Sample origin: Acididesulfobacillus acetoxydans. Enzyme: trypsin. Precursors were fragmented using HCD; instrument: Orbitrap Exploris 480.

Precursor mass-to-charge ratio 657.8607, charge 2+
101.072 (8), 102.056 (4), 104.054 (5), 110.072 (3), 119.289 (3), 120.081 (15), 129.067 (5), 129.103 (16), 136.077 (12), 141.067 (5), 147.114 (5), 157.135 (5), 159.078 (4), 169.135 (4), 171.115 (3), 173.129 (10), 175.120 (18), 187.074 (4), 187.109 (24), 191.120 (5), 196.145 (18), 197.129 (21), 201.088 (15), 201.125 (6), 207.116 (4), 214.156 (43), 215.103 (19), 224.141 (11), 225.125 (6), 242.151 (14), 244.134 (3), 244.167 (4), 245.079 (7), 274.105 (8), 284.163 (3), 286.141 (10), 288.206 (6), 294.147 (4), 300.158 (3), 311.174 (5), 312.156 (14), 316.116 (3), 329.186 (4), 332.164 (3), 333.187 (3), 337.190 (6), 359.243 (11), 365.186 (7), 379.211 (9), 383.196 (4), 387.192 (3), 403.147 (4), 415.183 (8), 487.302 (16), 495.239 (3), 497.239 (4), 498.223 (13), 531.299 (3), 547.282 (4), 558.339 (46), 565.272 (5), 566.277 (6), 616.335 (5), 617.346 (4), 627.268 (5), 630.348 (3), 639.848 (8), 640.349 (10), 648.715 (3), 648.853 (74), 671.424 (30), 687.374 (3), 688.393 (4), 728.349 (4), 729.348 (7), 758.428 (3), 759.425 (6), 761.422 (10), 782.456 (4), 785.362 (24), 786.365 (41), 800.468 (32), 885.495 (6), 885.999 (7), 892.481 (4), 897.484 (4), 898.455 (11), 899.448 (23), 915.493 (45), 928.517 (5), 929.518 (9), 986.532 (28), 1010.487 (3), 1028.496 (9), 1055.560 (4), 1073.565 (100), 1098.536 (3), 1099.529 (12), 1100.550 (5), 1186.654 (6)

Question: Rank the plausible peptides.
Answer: QLSADELAQALR, almost certain

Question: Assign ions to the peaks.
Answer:
1073.565: y10
648.853: prec-H2O^2
558.339: y5
915.493: y8
214.156: a2
800.468: y7
671.424: y6
986.532: y9
175.120: y1
487.302: y4
242.151: b2
312.156: b3-NH3
498.223: b5-NH3
224.141: b2-H2O
359.243: y3
173.129: internal LS-CO
101.072: a1
274.105: internal SAD
245.079: internal DE
201.125: internal LS
225.125: b2-NH3
1186.654: y11
288.206: y2
627.268: b6-NH3
141.067: internal SA-H2O
311.174: b3-H2O
1055.560: y10-H2O
383.196: b4-NH3
897.484: y8-H2O
782.456: y7-H2O
329.186: b3
159.078: internal SA
497.239: b5-H2O
102.056: Imm-E
403.147: internal SADE
187.074: internal AD
316.116: internal ADE
387.192: internal LSAD
1010.487: b10-NH3
Probably co-isolated: DVAELGYADFGR (2+), giving b2 215.103, b3 286.141, y3 379.211, b4 415.183, y7 785.362, y10 1098.536